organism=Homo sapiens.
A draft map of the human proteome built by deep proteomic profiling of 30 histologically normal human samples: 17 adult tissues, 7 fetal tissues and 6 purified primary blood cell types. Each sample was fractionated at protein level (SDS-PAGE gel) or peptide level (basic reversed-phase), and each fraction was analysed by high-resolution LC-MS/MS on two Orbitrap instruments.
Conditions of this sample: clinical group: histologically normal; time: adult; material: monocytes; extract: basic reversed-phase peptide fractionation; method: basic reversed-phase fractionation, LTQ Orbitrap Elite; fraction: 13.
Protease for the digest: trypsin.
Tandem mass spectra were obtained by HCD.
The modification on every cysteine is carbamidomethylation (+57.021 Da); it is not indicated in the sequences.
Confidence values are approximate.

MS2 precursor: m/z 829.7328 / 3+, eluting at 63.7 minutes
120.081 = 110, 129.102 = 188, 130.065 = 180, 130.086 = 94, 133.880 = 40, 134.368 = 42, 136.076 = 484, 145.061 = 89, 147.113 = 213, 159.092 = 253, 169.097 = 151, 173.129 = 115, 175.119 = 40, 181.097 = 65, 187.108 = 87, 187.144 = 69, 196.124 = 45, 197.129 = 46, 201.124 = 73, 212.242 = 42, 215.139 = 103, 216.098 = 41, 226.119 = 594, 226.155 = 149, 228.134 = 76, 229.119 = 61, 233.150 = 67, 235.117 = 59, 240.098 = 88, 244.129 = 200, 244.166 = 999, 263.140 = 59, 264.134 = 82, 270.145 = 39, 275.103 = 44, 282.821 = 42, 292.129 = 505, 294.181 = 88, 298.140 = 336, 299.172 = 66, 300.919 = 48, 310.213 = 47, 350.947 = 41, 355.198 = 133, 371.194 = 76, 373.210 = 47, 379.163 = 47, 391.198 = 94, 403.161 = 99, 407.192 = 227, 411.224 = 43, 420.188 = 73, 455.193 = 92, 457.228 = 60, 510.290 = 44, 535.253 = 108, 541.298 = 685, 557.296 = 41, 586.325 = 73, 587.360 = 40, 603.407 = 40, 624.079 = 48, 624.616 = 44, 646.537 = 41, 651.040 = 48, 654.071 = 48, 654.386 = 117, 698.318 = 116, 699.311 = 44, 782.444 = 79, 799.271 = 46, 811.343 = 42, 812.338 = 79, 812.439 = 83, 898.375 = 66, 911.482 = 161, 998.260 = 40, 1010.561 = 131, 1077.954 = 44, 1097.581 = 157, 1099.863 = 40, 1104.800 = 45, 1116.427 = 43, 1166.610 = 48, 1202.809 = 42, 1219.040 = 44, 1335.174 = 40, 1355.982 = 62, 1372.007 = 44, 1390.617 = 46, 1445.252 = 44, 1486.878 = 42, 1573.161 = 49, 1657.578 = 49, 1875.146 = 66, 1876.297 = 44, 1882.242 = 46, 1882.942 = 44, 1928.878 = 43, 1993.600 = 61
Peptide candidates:
#1 (carb)-TVYQYQYTNWSVEQLPAEPK 99%
Modified residues: carbamylation on the N-terminus; Bonds covered: 14 of 19; Taxon: Homo sapiens; Observed mass: 2486.177 Da
Labelled peaks:
ion	m/z
y1-H2O	129.10
y1-NH3	130.09
imm(Y)	136.08
b1	145.06
y1	147.11
imm(W)	159.09
internal PA	169.10
y3 2+	187.11
internal VE-CO	201.12
internal TN	216.10
b2-H2O	226.12
y2-H2O	226.16
internal VE	229.12
b2	244.13
y2	244.17
internal VY	263.14
internal YQ-CO	264.13
internal YQ	292.13
internal PAE	298.14
y3-H2O	355.20
internal EQL	371.19
y3	373.21
internal YTN	379.16
internal VYQ	391.20
b3	407.19
internal LPAE	411.22
internal QYQ	420.19
internal YQY	455.19
b4	535.25
y5	541.30
y6	654.39
b5	698.32
y7	782.44
y8	911.48
y9	1010.56
y10	1097.58
b10	1390.62
b15-H2O	1928.88